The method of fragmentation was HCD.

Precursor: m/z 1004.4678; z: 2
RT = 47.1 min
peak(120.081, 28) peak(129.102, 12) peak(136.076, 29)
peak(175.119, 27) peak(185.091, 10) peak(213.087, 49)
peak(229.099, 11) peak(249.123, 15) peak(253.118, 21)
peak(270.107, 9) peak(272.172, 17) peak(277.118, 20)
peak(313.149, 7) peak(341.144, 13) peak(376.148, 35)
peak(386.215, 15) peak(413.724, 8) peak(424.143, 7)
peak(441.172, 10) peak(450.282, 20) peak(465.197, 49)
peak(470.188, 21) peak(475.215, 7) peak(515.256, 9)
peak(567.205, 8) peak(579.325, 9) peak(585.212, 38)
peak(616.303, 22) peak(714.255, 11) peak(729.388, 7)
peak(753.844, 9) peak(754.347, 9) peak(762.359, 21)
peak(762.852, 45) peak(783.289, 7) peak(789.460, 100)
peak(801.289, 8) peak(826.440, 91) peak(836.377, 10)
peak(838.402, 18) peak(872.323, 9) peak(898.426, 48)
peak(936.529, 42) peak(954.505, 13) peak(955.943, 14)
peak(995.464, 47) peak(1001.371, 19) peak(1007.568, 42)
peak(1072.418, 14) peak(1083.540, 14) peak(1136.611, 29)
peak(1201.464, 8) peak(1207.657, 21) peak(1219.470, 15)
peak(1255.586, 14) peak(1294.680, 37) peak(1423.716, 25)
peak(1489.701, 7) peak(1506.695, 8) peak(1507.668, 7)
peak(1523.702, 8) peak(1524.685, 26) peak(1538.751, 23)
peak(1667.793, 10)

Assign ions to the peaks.
  175.12 y1
  450.28 y3
  579.33 y4
  789.46 y6
  936.53 y7
  1007.57 y8
  1136.61 y9
  1207.66 y10
  1294.68 y11
  1423.72 y12
  1538.75 y13
  1667.79 y14
  898.43 y16^2
  955.94 y17^2
  213.09 b2
  270.11 b3
  341.14 b4
  470.19 b5
  585.21 b6
  714.26 b7
  801.29 b8
  872.32 b9
  1001.37 b10
  1072.42 b11
  1219.47 b12
  567.21 b6-H2O
  783.29 b8-H2O
  1201.46 b12-H2O
  185.09 a2
  313.15 a4
  995.46 precursor-H2O^2
  249.12 int(EF-CO)
  277.12 int(EF)
  120.08 imm F

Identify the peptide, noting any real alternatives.
PN[+0.9840]GAEDESAEAFPLEFKR (prob. 99%)

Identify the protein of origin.
Pro-opiomelanocortin (POMC, P01189), residues 161 to 178.

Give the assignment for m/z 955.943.
The annotation at m/z 955.943 is y17^2, which stands for the last 17 residues (NGAEDESAEAFPLEFKR), charge 2+.